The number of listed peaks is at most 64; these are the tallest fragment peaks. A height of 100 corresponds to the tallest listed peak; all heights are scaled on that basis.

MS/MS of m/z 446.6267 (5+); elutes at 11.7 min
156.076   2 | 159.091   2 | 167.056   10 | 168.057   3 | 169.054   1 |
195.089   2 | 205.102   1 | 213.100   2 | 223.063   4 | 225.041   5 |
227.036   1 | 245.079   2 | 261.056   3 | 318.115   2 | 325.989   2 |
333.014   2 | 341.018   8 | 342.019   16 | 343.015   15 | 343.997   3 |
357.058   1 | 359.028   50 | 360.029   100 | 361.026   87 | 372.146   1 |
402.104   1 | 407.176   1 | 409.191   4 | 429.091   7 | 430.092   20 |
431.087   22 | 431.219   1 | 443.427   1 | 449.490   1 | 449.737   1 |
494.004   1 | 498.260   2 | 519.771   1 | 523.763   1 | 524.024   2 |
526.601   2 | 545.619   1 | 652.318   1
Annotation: y1 (156.076), y2 (213.100), y4 (407.176), y13^3 (526.601), y14^3 (545.619), b3 (409.191), b3^2 (205.102), y2-H2O (195.089), y9-NH3^2 (519.771), W immonium (159.091)
Peptide call: RHDWGHEKQRKHNLGHGH
Posterior probability: 0.90
Modifications: none | Elemental formula: C95H141N39O25 | Calculated mass: 2228.0961 Da | Precursor error: +0.5 ppm | Intensity explained: 5% | Bond coverage: 6 of 17 | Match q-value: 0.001 | From protein: Kininogen-1 (KNG1, P01042) | Protein positions: 428-445 | Species: Homo sapiens | Observed mass: 2228.097 Da | Order not fixed by the main ion series: R1-D3, H6-L14, G15-H16

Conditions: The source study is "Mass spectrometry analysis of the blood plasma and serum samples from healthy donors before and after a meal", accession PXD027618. Sample source (organism): Homo sapiens. Healthy donors gave serum before a meal and 3, 5, 7 and 9 h after a meal to follow how microbiota-derived (non-human) peptides in the bloodstream change over time after food intake. Serum peptidomes were searched against a combined human and human-microbiota protein database. These are peptides measured without any protease digest. Mass spectrometer: Q Exactive HF.